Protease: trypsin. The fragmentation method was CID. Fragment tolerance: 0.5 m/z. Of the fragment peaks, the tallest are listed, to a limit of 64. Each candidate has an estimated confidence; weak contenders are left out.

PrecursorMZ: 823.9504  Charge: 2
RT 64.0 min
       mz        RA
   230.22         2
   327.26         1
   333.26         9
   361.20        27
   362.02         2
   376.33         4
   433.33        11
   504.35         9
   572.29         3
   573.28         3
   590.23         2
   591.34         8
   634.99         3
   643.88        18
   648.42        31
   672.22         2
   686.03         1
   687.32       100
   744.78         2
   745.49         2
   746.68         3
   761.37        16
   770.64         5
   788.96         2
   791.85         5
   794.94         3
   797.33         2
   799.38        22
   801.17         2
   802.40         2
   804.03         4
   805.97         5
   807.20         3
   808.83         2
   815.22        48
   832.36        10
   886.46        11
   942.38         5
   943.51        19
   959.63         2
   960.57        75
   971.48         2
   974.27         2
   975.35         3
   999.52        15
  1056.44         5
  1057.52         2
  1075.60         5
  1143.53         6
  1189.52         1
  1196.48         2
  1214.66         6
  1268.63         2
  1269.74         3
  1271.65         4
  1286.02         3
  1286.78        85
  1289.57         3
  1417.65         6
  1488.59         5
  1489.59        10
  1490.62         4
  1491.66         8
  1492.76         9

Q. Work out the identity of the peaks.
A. 333.26 = a1, 361.20 = b1, 362.02 = b1 isotope, 376.33 = y1, 433.33 = y2, 504.35 = y3, 572.29 = b3, 591.34 = y4, 643.88 = y11^2, 648.42 = y5, 687.32 = b4, 761.37 = y6, 797.33 = b5-H2O, 815.22 = parent-H2O^2, 832.36 = y7, 886.46 = b6, 943.51 = y8-NH3, 960.57 = y8, 999.52 = b7, 1056.44 = b8, 1075.60 = y9, 1143.53 = b9, 1214.66 = b10, 1268.63 = y11-H2O, 1269.74 = y11-NH3, 1271.65 = b11, 1286.78 = y11

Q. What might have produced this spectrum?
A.
#1 (tmt)-MPNDQALGSAGK(tmt), 99%

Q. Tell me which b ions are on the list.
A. b1, b3, b4, b6, b7, b8, b9, b10 and b11.

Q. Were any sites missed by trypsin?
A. No missed cleavages.

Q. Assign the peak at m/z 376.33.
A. Ion y1 is the peak at m/z 376.33: the last residue (K), charge 1+.

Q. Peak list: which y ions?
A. y1, y2, y3, y4, y5, y6, y7, y8, y9 and y11.